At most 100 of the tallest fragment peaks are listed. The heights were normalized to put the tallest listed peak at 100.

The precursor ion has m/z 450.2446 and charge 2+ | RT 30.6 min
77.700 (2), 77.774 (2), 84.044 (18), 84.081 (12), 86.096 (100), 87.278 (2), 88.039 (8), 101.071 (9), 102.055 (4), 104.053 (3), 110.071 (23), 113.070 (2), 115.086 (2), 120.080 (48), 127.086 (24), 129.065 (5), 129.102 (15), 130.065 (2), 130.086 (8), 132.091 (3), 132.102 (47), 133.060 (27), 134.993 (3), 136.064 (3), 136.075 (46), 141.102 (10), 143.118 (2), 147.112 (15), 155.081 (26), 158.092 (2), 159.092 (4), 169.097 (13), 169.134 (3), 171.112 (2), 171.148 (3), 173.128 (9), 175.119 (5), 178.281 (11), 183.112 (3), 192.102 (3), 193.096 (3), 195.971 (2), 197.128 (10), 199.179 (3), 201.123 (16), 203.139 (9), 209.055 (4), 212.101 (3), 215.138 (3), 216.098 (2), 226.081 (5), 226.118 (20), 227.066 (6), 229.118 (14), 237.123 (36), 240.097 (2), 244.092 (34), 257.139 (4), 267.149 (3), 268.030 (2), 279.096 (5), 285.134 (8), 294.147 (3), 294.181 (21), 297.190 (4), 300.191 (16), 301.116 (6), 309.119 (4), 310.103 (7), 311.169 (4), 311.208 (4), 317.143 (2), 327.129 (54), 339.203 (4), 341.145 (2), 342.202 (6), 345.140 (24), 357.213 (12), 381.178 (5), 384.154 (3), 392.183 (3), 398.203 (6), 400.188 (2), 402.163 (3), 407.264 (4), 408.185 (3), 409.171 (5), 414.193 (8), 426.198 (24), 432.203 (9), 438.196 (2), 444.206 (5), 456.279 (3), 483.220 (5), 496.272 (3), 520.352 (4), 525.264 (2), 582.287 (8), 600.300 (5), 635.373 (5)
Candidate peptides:
1) DQTVVGPAL (99%)
Matched intensity: 41%
Bond coverage: 7 of 8
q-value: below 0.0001
Species: Homo sapiens
Order not fixed by the main ion series: D1-Q2
Ions assigned: 84.044 is Imm-Q-NH3, 86.096 is Imm-L/I, 88.039 is a1, 101.071 is Imm-Q, 132.102 is y1, 203.139 is y2, 216.098 is a2, 226.081 is b2-H2O, 226.118 is GPA internal, 227.066 is b2-NH3, 244.092 is b2, 300.191 is y3, 317.143 is a3, 327.129 is b3-H2O, 339.203 is y4-H2O, 345.140 is b3, 357.213 is y4, 426.198 is b4-H2O, 444.206 is b4, 456.279 is y5, 525.264 is b5-H2O, 582.287 is b6-H2O, 600.300 is b6

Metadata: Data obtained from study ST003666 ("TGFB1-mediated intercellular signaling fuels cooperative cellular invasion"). The analysed material came from Homo sapiens. Conditions of this sample: material: conditioned medium; strain: follower subpopulation. enzyme=trypsin. Tandem mass spectra were obtained on Thermo Orbitrap Fusion Lumos Tribrid by means of HCD fragmentation.